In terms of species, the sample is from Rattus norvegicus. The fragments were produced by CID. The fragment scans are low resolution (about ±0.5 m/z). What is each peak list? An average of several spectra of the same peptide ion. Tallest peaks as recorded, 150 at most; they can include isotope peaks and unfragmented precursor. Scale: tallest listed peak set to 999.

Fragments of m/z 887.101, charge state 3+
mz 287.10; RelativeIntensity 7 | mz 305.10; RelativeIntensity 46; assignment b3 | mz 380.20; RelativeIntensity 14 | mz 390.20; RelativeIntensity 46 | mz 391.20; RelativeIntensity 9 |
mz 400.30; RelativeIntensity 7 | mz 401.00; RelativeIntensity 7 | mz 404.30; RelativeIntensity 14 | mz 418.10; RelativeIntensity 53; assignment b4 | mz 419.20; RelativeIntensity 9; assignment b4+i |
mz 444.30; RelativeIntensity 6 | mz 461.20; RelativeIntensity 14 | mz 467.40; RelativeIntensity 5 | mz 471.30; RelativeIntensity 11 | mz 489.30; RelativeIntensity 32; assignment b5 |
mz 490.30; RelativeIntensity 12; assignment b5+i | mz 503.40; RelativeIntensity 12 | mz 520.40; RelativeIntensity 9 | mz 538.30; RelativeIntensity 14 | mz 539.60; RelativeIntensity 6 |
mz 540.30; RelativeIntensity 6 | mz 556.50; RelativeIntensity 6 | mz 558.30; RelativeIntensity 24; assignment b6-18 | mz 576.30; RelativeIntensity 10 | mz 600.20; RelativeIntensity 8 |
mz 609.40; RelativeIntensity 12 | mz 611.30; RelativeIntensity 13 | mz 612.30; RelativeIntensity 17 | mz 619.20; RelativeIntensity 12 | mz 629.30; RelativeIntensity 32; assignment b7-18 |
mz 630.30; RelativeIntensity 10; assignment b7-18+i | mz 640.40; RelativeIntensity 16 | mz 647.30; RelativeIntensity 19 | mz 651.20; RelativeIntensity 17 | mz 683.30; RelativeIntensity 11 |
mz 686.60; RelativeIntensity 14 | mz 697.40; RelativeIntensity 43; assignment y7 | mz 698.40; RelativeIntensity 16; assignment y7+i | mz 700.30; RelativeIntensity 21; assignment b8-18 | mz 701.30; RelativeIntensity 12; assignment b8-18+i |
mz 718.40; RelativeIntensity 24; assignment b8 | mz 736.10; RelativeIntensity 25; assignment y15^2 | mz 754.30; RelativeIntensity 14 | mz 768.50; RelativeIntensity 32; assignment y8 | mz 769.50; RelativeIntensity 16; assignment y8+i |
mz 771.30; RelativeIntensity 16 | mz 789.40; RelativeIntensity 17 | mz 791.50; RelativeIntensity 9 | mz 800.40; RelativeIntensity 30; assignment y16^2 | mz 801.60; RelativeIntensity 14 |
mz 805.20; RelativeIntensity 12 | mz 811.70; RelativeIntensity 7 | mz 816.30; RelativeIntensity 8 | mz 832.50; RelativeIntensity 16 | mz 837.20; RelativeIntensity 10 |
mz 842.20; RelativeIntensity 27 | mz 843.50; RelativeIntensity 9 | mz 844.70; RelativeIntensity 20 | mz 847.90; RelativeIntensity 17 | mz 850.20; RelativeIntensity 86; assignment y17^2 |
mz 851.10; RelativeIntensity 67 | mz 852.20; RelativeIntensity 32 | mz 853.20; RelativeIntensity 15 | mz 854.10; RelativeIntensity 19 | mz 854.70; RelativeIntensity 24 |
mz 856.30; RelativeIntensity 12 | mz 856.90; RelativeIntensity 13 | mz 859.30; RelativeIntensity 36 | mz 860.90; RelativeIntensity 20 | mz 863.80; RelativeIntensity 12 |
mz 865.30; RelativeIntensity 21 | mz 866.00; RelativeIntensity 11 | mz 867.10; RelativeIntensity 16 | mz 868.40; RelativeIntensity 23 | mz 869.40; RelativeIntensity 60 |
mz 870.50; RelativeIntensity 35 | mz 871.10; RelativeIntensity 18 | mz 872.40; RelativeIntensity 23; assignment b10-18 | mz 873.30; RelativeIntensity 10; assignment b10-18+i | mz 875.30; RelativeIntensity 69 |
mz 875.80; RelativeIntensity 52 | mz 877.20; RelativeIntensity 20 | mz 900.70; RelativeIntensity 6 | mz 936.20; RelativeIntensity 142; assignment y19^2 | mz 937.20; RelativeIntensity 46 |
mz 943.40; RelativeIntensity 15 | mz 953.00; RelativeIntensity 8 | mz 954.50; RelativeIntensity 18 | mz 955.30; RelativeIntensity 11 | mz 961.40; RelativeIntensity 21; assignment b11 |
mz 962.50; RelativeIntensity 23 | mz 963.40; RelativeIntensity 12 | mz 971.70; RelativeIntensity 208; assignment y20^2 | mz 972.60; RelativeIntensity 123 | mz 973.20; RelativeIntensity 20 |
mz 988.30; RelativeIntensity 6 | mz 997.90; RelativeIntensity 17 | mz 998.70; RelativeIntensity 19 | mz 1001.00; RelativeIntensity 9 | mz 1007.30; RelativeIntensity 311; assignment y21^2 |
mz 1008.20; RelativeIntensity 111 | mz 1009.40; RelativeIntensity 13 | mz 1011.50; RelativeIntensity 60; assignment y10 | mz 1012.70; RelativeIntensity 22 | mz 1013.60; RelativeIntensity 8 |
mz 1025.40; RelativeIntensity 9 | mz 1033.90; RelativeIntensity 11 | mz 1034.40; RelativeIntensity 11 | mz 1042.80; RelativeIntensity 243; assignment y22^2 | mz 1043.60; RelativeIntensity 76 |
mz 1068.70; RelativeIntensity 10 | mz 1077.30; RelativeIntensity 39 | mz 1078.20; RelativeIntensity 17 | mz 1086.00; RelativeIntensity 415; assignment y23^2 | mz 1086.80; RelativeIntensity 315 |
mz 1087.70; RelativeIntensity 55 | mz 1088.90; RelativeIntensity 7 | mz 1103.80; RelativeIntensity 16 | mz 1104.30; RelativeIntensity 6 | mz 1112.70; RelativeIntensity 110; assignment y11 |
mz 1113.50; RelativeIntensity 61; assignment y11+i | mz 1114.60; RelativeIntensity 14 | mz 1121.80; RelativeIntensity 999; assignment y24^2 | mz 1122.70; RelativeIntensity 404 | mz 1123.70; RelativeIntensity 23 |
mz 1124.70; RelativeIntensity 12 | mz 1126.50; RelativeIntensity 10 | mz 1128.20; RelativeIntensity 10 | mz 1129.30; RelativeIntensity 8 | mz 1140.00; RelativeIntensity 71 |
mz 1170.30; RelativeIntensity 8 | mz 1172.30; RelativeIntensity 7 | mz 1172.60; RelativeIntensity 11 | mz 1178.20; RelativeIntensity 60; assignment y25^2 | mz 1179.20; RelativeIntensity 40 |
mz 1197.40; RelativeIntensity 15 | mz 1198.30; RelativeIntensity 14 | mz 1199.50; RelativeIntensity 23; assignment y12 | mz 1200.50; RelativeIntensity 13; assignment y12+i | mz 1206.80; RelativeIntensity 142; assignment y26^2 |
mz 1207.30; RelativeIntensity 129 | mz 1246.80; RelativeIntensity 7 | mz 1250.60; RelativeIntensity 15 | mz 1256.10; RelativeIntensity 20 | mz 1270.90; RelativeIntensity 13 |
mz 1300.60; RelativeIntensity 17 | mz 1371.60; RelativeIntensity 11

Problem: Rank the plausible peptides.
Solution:
1. C(cam)SGIASAAATAVEVATSTGWAGHVAGTR: 99%